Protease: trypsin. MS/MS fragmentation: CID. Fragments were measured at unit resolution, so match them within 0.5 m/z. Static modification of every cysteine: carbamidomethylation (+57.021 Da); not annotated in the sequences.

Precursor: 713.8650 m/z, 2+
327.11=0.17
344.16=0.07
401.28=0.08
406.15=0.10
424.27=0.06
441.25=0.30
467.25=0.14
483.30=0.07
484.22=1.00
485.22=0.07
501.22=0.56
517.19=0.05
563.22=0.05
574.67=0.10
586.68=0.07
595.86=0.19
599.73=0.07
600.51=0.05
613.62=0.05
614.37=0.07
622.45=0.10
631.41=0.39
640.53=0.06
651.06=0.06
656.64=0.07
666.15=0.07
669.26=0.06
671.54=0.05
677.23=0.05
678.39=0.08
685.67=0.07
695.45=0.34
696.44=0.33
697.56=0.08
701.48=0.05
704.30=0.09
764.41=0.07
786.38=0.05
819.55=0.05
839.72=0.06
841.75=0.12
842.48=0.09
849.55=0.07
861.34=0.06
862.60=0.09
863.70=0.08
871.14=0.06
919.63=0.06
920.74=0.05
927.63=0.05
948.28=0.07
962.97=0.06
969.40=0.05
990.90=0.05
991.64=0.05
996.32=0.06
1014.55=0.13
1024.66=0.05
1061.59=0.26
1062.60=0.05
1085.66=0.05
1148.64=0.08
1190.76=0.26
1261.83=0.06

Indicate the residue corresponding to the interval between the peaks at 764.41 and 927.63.
The observed gap, 163.22, agrees with the residue mass of tyrosine (Y), 163.06.

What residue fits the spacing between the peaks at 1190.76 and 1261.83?
That is a gap of 71.07, so it matches alanine (A) (residue mass 71.04).

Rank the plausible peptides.
LDLASYRELEAF
Probability: 99%
Other candidates: nothing close

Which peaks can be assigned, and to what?
595.86 = b10^2+; 631.41 = b11^2+; 764.41 = y6; 819.55 = b7; 927.63 = y7; 1014.55 = y8; 1061.59 = b9; 1062.60 = b9 iso1; 1085.66 = y9; 1190.76 = b10; 1261.83 = b11